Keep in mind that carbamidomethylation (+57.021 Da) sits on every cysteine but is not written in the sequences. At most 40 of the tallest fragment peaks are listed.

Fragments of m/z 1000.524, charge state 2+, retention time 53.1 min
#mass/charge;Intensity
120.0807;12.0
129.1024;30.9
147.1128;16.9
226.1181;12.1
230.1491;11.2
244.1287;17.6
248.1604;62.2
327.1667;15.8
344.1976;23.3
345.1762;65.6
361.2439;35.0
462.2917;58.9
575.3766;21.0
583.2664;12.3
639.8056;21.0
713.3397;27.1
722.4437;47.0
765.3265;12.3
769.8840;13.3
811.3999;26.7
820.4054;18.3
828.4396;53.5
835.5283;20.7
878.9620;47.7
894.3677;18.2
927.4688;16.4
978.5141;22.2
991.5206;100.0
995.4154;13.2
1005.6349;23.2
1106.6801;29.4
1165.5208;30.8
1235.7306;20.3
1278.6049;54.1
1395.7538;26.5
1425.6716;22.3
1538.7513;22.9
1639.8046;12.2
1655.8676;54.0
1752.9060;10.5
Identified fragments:
991.5206  p-18^2
345.1762  b3
248.1604  y2
462.2917  y4
1278.6049  b11
1655.8676  y14
828.4396  y14^2
878.9620  y15^2
722.4437  y6
361.2439  y3
129.1024  y1-18
1165.5208  b10
1106.6801  y10
713.3397  b12^2
811.3999  b14-18^2
1395.7538  y12
1005.6349  y9
1538.7513  b13
1425.6716  b12
575.3766  y5
639.8056  b11^2
835.5283  y7
1235.7306  y11
820.4054  b14^2
894.3677  b7
244.1287  b2
147.1128  y1
927.4688  b16^2
327.1667  b3-18
769.8840  b13^2
995.4154  b8
583.2664  b10^2
765.3265  b6
1639.8046  b14
226.1181  b2-18
120.0807  imm(F)
230.1491  y2-18
Hits:
- KDTPYCETGLIFLTLTK, 99%
Mods: only the fixed ones
Theoretical neutral mass: 1999.0336 Da
Matched intensity: 95%
Measured neutral mass: 1999.033 Da
Order not fixed by the main ion series: K1-D2, P4-Y5, G9-L10

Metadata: Experimental condition: run type: standard. Fragmented by HCD. The sample consists of synthetic peptides.